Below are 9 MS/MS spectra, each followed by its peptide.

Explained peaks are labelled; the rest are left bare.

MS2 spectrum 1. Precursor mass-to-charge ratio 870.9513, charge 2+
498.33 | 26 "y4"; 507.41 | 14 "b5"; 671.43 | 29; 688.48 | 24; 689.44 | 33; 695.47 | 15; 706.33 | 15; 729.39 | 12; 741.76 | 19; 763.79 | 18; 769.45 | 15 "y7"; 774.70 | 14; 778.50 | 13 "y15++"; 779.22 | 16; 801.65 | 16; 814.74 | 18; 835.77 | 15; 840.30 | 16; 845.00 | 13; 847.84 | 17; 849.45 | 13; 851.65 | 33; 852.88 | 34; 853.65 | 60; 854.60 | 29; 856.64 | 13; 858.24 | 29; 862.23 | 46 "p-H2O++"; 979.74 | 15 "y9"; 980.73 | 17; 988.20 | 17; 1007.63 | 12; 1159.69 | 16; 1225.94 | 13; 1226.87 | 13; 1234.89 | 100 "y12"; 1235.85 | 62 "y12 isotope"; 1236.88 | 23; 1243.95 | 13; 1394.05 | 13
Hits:
  NAYGTPSAPILSAPPER - 0.90
Modified residues: none

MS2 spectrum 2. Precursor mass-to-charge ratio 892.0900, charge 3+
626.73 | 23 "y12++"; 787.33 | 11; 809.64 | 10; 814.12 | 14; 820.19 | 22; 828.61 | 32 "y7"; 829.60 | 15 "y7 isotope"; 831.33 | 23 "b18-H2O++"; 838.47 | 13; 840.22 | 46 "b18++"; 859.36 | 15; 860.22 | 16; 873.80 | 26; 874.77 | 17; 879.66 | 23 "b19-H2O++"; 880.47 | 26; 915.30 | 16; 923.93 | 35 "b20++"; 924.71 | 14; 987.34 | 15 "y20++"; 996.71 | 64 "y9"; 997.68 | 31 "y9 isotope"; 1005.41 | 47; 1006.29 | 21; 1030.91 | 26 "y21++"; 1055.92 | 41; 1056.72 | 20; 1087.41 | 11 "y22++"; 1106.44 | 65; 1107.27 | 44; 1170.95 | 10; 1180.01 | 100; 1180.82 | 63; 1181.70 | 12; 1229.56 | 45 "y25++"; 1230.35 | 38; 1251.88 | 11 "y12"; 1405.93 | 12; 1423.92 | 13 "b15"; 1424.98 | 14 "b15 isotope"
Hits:
  ESGDLLSGGVHGQADPSAPAPGSEWPR - 0.90
Modified residues: none

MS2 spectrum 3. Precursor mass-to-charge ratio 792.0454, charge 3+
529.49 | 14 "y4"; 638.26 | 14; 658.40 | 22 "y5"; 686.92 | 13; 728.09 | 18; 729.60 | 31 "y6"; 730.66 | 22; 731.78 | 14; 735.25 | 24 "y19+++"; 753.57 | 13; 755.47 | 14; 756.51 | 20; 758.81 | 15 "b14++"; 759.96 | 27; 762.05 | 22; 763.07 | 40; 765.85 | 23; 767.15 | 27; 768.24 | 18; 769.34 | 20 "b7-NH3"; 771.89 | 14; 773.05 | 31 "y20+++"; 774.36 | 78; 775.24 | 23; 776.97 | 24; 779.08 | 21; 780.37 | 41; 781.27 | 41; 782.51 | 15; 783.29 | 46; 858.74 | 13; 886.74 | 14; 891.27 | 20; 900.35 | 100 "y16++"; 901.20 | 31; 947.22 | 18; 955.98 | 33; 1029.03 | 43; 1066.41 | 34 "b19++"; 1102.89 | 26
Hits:
  GNFEQPIKEEAGSEEAEERPK - 0.90
Modified residues: none

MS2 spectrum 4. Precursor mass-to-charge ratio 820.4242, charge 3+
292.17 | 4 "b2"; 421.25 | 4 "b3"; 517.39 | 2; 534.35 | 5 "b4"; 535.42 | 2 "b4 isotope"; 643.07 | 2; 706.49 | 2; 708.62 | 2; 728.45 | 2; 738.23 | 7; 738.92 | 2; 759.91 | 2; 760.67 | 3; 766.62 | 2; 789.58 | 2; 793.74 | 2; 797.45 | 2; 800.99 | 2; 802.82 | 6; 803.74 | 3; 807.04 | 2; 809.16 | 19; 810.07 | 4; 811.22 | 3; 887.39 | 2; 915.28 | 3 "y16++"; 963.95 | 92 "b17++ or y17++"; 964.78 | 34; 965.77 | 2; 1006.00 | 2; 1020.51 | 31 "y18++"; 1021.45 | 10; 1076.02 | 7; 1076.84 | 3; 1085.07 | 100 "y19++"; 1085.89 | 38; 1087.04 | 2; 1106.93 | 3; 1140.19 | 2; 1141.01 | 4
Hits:
  YQELPEAELEALLAQVEEEKK - 0.90
Modified residues: none

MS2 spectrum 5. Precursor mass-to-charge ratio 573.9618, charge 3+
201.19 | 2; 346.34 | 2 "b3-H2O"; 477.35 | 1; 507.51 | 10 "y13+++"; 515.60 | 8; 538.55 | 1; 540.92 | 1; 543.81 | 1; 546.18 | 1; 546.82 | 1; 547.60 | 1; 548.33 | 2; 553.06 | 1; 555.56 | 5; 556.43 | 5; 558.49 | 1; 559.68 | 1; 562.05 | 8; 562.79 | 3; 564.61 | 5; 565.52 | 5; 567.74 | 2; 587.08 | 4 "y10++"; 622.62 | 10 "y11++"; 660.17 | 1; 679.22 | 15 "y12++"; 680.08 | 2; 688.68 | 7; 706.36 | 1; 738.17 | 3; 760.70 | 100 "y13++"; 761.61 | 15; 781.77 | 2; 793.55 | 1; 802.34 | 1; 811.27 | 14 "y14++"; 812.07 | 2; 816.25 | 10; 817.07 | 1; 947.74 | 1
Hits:
  VTYIAPHGQYSLQDK - 0.99
Modified residues: none

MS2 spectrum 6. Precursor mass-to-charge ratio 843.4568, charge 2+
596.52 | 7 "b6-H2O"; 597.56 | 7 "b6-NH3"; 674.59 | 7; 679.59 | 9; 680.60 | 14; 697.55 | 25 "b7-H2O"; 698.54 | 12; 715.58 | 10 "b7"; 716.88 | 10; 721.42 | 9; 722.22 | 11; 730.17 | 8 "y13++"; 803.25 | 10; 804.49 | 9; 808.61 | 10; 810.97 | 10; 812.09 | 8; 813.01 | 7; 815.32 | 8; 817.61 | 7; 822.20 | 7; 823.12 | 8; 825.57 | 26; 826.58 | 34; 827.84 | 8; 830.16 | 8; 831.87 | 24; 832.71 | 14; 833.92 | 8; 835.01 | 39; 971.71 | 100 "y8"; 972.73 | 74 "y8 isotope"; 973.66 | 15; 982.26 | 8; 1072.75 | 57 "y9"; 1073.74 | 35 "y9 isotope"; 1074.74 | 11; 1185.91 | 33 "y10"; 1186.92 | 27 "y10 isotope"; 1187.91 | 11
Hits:
  LNSSVLTPENTELLR - 0.90
Modified residues: none

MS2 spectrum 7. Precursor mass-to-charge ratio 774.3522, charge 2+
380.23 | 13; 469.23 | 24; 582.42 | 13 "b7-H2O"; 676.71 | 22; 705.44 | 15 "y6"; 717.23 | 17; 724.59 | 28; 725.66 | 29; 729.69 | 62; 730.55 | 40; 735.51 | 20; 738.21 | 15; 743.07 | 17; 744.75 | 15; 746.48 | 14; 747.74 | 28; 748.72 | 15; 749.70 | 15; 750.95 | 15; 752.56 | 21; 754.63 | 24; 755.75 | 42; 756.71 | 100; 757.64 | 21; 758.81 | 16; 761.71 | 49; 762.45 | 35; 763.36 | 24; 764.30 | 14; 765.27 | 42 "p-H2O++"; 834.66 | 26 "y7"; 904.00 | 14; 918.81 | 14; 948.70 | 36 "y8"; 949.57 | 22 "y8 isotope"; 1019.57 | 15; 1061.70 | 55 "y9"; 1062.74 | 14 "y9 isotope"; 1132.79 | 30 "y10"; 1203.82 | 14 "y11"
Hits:
  EGGTAALNEEDSAQR - 0.90
Modified residues: none

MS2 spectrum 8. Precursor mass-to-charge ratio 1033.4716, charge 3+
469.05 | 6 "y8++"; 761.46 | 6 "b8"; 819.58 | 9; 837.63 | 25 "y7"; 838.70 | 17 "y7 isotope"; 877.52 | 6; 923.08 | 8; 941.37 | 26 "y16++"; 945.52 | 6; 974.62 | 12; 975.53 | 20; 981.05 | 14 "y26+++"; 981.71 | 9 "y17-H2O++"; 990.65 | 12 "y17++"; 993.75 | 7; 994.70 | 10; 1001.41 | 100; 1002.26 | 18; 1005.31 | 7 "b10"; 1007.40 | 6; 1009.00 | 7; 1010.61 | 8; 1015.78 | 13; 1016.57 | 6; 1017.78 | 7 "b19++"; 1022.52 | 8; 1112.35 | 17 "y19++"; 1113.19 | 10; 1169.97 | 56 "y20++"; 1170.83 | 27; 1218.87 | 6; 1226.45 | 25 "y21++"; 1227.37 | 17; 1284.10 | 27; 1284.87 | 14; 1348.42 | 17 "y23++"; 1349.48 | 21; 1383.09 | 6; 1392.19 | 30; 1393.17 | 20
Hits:
  ASSASEDIDENVEDEQTNVEVPHLVSER - 0.90
Modified residues: none

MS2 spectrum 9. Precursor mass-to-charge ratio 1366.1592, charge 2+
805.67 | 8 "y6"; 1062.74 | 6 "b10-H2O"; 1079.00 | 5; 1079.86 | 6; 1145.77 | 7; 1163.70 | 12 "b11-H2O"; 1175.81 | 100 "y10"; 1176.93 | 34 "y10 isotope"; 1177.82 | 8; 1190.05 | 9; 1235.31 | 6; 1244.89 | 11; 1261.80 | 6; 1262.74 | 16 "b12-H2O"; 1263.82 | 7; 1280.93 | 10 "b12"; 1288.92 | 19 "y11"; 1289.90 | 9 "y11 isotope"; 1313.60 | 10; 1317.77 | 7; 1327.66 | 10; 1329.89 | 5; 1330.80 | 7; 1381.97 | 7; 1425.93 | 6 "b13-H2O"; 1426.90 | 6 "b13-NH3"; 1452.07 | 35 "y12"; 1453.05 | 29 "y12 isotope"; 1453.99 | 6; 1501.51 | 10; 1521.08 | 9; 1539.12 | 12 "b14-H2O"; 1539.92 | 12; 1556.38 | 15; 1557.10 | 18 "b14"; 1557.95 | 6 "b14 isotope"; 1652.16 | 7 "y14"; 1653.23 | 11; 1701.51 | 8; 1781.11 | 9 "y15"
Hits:
  SVYTEGSNLETVYLPGSEPWFDIK - 0.90
Modified residues: none

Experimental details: Derived from Selaginella moellendorffii. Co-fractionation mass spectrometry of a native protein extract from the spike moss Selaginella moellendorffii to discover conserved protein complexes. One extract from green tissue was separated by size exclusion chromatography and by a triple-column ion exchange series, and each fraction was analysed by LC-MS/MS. For digestion, trypsin was used. Spectrometer: Orbitrap Fusion Lumos. The fragment scans are low resolution (about ±0.5 m/z).